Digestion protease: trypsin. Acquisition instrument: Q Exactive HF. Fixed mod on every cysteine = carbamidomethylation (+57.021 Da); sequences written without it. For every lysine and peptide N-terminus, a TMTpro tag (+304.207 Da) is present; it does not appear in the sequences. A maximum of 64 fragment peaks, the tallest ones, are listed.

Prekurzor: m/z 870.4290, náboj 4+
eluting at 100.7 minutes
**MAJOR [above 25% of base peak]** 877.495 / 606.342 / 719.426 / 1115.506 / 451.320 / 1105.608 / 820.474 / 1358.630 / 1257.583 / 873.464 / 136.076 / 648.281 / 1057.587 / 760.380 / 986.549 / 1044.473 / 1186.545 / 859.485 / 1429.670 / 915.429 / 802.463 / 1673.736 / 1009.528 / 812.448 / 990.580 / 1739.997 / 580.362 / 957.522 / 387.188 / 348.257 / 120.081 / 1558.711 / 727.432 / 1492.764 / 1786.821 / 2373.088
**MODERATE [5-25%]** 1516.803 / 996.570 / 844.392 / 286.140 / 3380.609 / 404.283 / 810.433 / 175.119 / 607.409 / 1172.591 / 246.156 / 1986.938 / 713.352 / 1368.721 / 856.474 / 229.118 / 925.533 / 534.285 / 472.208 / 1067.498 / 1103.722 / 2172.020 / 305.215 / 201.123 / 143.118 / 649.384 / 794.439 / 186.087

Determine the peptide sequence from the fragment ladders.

At charge 4+, a precursor m/z of 870.4290 gives a neutral mass of 3477.687 Da.

Here is the y series, read from the C-terminus and starting from water plus a proton (19.018):
y1 175.119: +156.101 = R
y3 472.208: +297.089 = possibly C(+57.02) + H (order not shown)
y5 713.352: +241.144 = possibly L/I + Q (order not shown)
y6 844.392: +131.040 = M
y7 915.429: +71.037 = A
y8 1044.473: +129.044 = E
y9 1115.506: +71.033 = A
y10 1186.545: +71.039 = A
y11 1257.583: +71.038 = A
y12 1358.630: +101.047 = T
y13 1429.670: +71.040 = A
y14 1558.711: +129.041 = E
y15 1673.736: +115.025 = D
y16 1786.821: +113.085 = L/I
y18 1986.938: +200.117 = possibly L/I + S, or T + V (order not shown)
y20 2172.020: +185.082 = possibly A + N, or G + Q (order not shown)
Final y -> MH+: 1306.67 = a gap that this step does not resolve

Reading from the N-terminal end, the b series starts at a proton (1.007):
b1 404.283: +403.276 = V with the terminal +304.21
b3 606.342: +202.059 = possibly A + M, or D + S (order not shown)
b4 719.426: +113.084 = L/I
b5 820.474: +101.048 = T
b6 877.495: +57.021 = G
b7 990.580: +113.085 = L/I
b8 1105.608: +115.028 = D
b(n) 1492.764: +387.156 = a gap that this step does not resolve

b 1105.608 plus y 2172.020 differs from the neutral mass plus two protons by 202.07 = possibly A + M, or D + S (order not shown)

So far the sequence reads V<202.059>LTGLD<202.07><185.082><200.117>LDEATAAAEAM<241.144><297.089>R, with masses in place of the unread parts. L is written for L/I.

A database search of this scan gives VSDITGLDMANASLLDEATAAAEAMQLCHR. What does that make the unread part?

Gap 202.059 -> SD (202.059)
Gap 202.07 -> MA (202.078)
Gap 185.082 -> NA (185.080)
Gap 200.117 -> SL (200.116)
Gap 241.144 -> QL (241.143)
Gap 297.089 -> C(cam)H (297.090)
The peptide's calculated mass is 3477.686 Da.

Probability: 0.99
Fragment annotation:
175.119: y1
186.087: int(AN)
201.123: int(SL)
229.118: int(DI)
286.140: int(GLD)
305.215: intact tag
387.188: int(DITG)
404.283: b1
472.208: y3
606.342: b3
713.352: y5
719.426: b4
802.463: b5-H2O
820.474: b5
844.392: y6
859.485: b6-H2O
877.495: b6
915.429: y7
990.580: b7
1044.473: y8
1105.608: b8
1115.506: y9
1186.545: y10
1257.583: y11
1358.630: y12
1429.670: y13
1492.764: b12
1558.711: y14
1673.736: y15
1786.821: y16
1986.938: y18
2172.020: y20